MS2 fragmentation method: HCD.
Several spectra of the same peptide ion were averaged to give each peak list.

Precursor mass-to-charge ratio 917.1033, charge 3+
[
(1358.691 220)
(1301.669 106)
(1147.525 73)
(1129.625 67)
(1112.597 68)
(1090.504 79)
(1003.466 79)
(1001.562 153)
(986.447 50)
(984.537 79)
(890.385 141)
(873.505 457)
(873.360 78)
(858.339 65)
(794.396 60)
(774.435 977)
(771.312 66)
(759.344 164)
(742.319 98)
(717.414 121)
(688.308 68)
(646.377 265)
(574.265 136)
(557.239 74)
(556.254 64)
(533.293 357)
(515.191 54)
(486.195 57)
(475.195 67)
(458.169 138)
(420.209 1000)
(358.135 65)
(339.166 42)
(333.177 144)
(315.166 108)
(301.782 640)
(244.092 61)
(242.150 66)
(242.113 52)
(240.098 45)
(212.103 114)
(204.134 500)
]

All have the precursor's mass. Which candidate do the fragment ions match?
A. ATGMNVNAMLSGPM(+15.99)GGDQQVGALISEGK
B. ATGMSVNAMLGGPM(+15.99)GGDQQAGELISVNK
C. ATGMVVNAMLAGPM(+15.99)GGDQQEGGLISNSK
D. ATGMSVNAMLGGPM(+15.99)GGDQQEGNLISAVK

A, namely ATGMNVNAMLSGPM(+15.99)GGDQQVGALISEGK. Counting the matched b and y ions gives 20 for A, 3 for B, 1 for C and 3 for D.

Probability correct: 0.99
Marked peaks:
204.134: y2
212.103: b3-H2O
242.113: internal SGP
242.150: internal GAL
244.092: internal DQ
315.166: y3-H2O
333.177: y3
358.135: internal GGDQ
420.209: y4
458.169: b5-NH3
475.195: b5
533.293: y5
556.254: b6-H2O
557.239: b6-NH3
574.265: b6
646.377: y6
688.308: b7
717.414: y7
742.319: b8-NH3
759.344: b8
774.435: y8
873.360: b9-NH3
873.505: y9
890.385: b9
984.537: y10-NH3
986.447: b10-NH3
1001.562: y10
1003.466: b10
1090.504: b11
1112.597: y11-NH3
1129.625: y11
1147.525: b12
1301.669: y13
1358.691: y14